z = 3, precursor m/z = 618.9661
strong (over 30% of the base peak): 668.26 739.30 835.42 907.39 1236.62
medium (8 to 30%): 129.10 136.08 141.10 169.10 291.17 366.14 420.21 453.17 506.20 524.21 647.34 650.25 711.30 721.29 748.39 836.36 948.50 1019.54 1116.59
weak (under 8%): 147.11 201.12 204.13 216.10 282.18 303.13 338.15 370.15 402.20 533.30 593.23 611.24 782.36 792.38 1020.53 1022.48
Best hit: [Acetyl]-ADHSASGAPALSTNIESGK, almost certain
Modified residues: acetylation on the N-terminus | Calculated monoisotopic mass: 1853.8755 Da | Mass error: +0.5 ppm | Intensity explained: 89% | Bonds covered: 16 of 18 | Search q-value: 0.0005 | Source protein: Plasma membrane ATPase (SMACR_02399, A0A8S8ZI81) | Protein positions: 2-20 | Residues whose order the peaks leave open: A1-H3
Labelled peaks:
m/z 129.10: y1-18
m/z 141.10: internal AP-28
m/z 147.11: y1
m/z 169.10: internal AP
m/z 201.12: internal LS
m/z 204.13: y2
m/z 216.10: internal TN
m/z 282.18: internal PAL
m/z 291.17: y3
m/z 303.13: internal STN
m/z 338.15: a3
m/z 366.14: b3
m/z 370.15: b8^2
m/z 402.20: y4-18
m/z 420.21: y4
m/z 453.17: b4
m/z 506.20: b5-18
m/z 524.21: b5
m/z 533.30: y5
m/z 593.23: b6-18
m/z 611.24: b6
m/z 647.34: y6
m/z 650.25: b7-18
m/z 668.26: b7
m/z 711.30: a8
m/z 721.29: b8-18
m/z 739.30: b8
m/z 748.39: y7
m/z 835.42: y8
m/z 836.36: b9
m/z 907.39: b10
m/z 948.50: y9
m/z 1019.54: y10
m/z 1116.59: y11

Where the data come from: The analysed material came from Sordaria macrospora. The sample: material: mycelium; medium: biomalt maize medium (BMM), liquid; time: 3 days growth; extract: anti-TagRFP-T pulldown, in-gel tryptic digest. Proteins were proteolysed with trypsin. Which instrument? Q Exactive HF. Charge deconvolution was applied to those fragments whose charge was readable.